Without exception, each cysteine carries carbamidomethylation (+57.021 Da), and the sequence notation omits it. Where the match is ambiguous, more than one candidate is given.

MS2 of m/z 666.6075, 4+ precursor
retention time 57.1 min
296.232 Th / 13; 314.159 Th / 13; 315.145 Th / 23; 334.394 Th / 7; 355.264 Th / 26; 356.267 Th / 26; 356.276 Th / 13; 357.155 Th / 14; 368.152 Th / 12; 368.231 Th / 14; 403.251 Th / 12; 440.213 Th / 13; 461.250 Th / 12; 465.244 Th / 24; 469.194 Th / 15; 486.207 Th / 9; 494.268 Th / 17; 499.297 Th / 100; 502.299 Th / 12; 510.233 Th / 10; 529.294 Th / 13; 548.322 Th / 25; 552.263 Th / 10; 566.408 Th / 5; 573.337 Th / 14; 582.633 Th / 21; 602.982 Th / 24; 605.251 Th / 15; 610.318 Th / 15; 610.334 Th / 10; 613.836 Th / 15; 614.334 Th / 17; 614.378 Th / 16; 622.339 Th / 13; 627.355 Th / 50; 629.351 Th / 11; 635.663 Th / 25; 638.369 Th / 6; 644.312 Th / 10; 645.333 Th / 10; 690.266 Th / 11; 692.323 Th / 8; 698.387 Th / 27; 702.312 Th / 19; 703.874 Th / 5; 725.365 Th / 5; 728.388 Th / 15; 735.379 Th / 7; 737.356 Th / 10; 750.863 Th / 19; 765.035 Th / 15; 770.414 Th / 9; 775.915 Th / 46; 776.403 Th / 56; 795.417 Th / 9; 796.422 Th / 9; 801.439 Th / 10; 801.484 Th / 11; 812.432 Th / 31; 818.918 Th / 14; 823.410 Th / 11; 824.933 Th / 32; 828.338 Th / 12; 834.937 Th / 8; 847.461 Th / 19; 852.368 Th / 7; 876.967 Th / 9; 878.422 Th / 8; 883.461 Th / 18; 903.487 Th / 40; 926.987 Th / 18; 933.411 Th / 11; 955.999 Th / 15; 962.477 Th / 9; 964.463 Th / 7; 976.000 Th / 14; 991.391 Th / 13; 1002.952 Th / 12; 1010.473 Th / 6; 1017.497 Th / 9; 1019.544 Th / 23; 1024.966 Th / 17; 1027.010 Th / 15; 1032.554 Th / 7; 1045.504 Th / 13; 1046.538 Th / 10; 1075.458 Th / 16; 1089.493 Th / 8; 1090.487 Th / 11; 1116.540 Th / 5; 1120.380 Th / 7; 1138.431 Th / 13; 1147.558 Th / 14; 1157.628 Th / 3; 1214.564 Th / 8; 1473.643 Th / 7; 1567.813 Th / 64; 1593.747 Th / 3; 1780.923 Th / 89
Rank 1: KLIPIYDSNLHDASVNANAQPNIR [90%]
Modified residues: none
Molecular formula: C116H187N35O37
Bonds covered: 8 of 23
Precursor neutral mass: 2662.401 Da
Identified fragments: 355.264 = b3 | 494.268 = b13^3 | 499.297 = y4 | 610.334 = y5-NH3 | 627.355 = y5 | 698.387 = y6 | 795.417 = y7-NH3 | 796.422 = y7-NH3 M+1 | 812.432 = y7 | 824.933 = b15-H2O^2 | 883.461 = y8 | 1567.813 = b14 | 1780.923 = b16

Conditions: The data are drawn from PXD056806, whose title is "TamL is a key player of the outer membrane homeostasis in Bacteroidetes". Derived from Flavobacterium johnsoniae. Recorded for this sample: medium: CYE medium. Peptides were generated by digestion with trypsin. Instrument: timsTOF Pro.